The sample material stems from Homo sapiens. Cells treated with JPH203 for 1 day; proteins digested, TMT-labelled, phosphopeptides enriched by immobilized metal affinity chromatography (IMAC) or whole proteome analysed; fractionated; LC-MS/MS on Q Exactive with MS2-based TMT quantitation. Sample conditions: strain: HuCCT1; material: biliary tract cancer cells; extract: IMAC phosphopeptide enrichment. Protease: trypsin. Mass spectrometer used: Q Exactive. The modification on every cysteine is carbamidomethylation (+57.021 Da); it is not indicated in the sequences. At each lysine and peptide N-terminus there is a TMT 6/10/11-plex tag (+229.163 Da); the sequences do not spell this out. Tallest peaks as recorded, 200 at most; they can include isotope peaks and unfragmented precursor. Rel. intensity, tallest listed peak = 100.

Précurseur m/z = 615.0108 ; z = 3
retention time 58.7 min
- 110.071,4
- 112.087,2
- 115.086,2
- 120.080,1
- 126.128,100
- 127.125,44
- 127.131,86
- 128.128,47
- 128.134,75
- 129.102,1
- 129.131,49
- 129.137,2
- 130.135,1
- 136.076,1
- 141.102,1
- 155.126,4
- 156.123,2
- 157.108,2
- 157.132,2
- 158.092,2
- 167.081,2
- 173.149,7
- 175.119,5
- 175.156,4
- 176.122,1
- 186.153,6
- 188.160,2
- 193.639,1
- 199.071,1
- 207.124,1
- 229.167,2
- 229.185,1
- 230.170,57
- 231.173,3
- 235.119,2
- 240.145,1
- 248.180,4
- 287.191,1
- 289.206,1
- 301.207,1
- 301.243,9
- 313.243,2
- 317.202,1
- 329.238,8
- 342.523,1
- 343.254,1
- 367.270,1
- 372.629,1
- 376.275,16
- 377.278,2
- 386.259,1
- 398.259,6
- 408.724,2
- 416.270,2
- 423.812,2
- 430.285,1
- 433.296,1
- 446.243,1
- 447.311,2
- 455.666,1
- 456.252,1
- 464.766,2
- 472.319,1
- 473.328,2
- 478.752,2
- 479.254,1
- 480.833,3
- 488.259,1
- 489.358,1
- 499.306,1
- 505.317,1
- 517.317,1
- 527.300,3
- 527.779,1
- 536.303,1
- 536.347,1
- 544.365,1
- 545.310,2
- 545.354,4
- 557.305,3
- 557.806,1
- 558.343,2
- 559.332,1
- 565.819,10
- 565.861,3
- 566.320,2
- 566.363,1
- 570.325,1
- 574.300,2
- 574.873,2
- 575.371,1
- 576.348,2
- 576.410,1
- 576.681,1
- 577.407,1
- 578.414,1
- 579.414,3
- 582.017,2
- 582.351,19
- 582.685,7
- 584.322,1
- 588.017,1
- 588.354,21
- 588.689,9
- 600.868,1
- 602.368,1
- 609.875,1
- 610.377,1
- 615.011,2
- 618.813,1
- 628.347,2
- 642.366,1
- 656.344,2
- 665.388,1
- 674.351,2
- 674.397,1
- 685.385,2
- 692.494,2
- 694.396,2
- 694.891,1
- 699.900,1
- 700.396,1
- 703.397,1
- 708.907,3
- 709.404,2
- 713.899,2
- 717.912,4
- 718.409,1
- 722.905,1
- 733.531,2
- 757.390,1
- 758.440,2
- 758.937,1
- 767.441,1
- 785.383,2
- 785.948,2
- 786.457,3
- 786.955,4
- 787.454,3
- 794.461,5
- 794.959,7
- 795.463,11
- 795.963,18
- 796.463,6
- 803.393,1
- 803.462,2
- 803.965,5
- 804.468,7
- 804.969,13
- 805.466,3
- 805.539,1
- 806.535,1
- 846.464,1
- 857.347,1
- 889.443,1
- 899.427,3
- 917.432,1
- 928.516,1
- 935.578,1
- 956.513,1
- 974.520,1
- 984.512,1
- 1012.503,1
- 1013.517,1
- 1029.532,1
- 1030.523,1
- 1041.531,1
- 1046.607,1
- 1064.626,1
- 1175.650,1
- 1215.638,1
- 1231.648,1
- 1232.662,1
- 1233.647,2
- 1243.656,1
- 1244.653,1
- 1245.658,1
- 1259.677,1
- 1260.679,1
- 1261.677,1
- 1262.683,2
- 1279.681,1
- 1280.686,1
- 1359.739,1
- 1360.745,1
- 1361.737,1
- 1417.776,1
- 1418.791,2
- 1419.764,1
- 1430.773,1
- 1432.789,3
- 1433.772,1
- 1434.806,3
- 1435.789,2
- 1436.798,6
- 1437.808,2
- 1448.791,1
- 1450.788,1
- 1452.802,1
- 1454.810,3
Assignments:
376.275 y1
733.531 y2
367.270 y2^2+
423.812 y3^2+
480.833 y4^2+
545.354 y5^2+
609.875 y6^2+
674.397 y7^2+
329.238 b1
472.319 y4-NH3^2+
536.347 y5-H2O^2+
600.868 y6-H2O^2+
665.388 y7-H2O^2+
708.907 y8-H3PO4^2+
398.259 b2-H3PO4
527.300 b3-H3PO4
656.344 b4-H3PO4
785.383 b5-H3PO4
899.427 b6-H3PO4
1012.503 b7-H3PO4
685.385 b8-H3PO4^2+
301.243 a1
582.351 p-H3PO4^3+
615.011 p^3+
230.170 cleaved tag
126.128 tag reporter
127.125 tag reporter
127.131 tag reporter
128.128 tag reporter
128.134 tag reporter
129.131 tag reporter
129.137 tag reporter
130.135 tag reporter
231.173 cleaved tag M+1
377.278 y1 M+1
582.685 p-H3PO4^3+ M+1
610.377 y6^2+ M+1
709.404 y8-H3PO4^2+ M+1
Top candidate: VS(+79.97)EEENLKK
Est. probability: 99%
Modified residues: phosphorylation on S2
Chemical formula: C69[13C]12H139N15[15N]3O27P
Calculated mass: 1842.0108 Da
Mass error: -0.1 ppm
Matched intensity: 62%
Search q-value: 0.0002
Source protein: RRP15-like protein (RRP15, Q9Y3B9)
Protein positions: 10-18
Precursor neutral mass: 1842.011 Da